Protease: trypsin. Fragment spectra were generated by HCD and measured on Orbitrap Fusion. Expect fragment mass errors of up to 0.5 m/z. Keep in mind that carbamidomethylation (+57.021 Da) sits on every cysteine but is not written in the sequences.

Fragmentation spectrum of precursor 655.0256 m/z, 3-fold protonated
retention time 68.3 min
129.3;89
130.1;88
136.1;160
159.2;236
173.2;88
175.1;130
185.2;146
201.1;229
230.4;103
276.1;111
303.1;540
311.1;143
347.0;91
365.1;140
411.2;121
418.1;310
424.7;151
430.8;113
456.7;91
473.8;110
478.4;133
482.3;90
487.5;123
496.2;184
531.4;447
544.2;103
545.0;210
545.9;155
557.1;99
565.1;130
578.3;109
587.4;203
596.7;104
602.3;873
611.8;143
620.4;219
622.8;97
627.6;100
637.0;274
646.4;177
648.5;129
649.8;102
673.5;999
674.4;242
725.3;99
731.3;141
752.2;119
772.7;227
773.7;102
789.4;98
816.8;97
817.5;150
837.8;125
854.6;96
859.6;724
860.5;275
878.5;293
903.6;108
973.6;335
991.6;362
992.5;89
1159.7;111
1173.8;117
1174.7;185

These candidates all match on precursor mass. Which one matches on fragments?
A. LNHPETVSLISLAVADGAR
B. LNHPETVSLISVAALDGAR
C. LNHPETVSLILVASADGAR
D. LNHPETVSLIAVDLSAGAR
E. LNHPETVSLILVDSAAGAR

Candidate B, LNHPETVSLISVAALDGAR.

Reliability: firm, 99%
Peak annotations:
175.1: y1
303.1: y3
347.0: b6++
365.1: b3
418.1: y4
496.2: b9++
531.4: y5
596.7: b11++
602.3: y6
673.5: y7
772.7: y8
859.6: y9 or b17++
878.5: b8
973.6: b9-H2O
991.6: b9
992.5: b9 isotope